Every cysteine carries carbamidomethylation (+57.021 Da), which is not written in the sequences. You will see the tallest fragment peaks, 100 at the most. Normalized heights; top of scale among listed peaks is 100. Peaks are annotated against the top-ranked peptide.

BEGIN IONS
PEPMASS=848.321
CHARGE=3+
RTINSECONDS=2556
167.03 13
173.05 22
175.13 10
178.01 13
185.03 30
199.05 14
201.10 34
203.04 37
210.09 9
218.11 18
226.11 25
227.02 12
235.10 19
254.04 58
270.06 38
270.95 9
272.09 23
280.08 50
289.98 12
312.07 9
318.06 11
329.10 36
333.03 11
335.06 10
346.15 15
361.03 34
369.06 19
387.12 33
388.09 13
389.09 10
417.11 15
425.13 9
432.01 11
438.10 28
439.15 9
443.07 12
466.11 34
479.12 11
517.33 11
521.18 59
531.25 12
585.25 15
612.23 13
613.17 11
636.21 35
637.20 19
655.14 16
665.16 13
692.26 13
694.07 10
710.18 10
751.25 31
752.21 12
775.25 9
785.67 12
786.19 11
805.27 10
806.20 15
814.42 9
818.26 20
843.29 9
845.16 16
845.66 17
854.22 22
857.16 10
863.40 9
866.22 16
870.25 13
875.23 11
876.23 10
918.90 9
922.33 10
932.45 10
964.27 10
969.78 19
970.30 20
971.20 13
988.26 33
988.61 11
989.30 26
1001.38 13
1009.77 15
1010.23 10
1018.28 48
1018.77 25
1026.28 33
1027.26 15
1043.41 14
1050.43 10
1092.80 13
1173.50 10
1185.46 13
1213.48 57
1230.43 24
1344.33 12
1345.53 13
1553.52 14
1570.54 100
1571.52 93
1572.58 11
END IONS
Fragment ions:
175.13 → y1 +R
335.06 → y2 +C
521.18 → y4 +SV
636.21 → y5 +D
751.25 → y6 +D
866.22 → y7 +D
1026.28 → y8 +C
1173.50 → y9 +F
1230.43 → y10 +G
1570.54 → y13 +PEN
785.67 → y13^2+
854.22 → y14^2+ +H
970.30 → y16^2+ +AC
1018.28 → y17^2+ +P
201.10 → b2 +AE
361.03 → b3 +C
318.06 → y2-NH3
417.11 → y3-NH3
1553.52 → y13-NH3
818.26 → b7-H2O
173.05 → a2
333.03 → a3
637.20 → y5 isotope
752.21 → y6 isotope
1027.26 → y8 isotope
1571.52 → y13 isotope
Rank 1: AECFPACHPENGFCDDDSVCR (0.99)
Modifications: only the fixed ones | Elemental formula: C102H147N31O38S4 | Cleavages seen: 15 of 20 | Specificity: one end was not made by the enzyme | Order not fixed by the main ion series: A1-E2, A6-C7, P9-N11, S18-V19

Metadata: The peptides result from digestion with trypsin. Precursors were fragmented using HCD. Fragments were measured at unit resolution, so match them within 0.5 m/z.